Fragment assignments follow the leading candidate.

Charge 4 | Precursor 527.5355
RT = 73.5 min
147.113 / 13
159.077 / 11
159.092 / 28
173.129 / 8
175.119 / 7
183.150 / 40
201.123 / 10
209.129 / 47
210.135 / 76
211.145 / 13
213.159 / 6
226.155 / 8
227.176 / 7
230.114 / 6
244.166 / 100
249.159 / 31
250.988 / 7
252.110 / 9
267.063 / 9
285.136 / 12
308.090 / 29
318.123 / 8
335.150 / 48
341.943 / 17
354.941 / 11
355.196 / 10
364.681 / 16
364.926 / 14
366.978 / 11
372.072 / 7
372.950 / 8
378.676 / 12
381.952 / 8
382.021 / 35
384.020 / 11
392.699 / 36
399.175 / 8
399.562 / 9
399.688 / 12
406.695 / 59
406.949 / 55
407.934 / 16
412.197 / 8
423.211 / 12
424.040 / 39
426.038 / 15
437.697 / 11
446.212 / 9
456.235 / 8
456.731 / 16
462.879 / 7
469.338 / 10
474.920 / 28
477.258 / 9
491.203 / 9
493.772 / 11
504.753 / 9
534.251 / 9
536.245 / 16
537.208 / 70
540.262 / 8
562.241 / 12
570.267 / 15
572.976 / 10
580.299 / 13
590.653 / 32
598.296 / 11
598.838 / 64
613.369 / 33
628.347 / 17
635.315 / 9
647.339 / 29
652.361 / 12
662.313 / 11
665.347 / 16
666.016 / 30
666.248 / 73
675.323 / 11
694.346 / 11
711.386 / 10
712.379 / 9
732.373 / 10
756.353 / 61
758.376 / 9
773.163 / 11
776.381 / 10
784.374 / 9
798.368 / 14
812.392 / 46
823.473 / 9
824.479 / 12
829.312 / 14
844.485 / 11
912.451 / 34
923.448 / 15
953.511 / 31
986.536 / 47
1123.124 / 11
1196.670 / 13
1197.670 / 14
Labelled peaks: y1 (147.113), y2 (244.166), y7 (823.473), y8 (986.536), y8++ (493.772), y10 (1196.670), y10++ (598.838), y10+++ (399.562), y14+++ (572.976), y16+++ (665.347), b5 (675.323), b6 (812.392), b6++ (406.695), b7++ (456.235), b8++ (504.753), y2-H2O (226.155), y3-H2O (355.196), a2 (249.159), internal NHF (399.175), internal YNHF (562.241), internal PIYSH (598.296), internal PIYSHL (711.386), y10 iso1 (1197.670)
Peptide call: IYNHFHVPIYSHLLEPK (high)
Calculated mass: 2106.1051 Da | Precursor mass error: +3.7 ppm | Share of listed intensity explained: 26% | Bond coverage: 10 of 16 | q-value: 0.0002

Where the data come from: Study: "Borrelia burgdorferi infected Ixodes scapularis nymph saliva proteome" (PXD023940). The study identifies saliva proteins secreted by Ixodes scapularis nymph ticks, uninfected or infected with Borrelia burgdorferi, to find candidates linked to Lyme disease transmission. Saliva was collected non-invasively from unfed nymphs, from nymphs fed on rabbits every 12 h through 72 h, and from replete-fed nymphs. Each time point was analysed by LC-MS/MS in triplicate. Saliva collected into 2% pilocarpine-PBS; about 2 µg protein digested in-solution with trypsin in 2 M urea, reduced with TCEP, alkylated with iodoacetamide; nanoflow LC-MS/MS on a Q Exactive; spectral counting (NSAF). Recorded for this sample: organism: Ixodes scapularis; material: saliva. enzyme=trypsin. The instrument used was Q Exactive.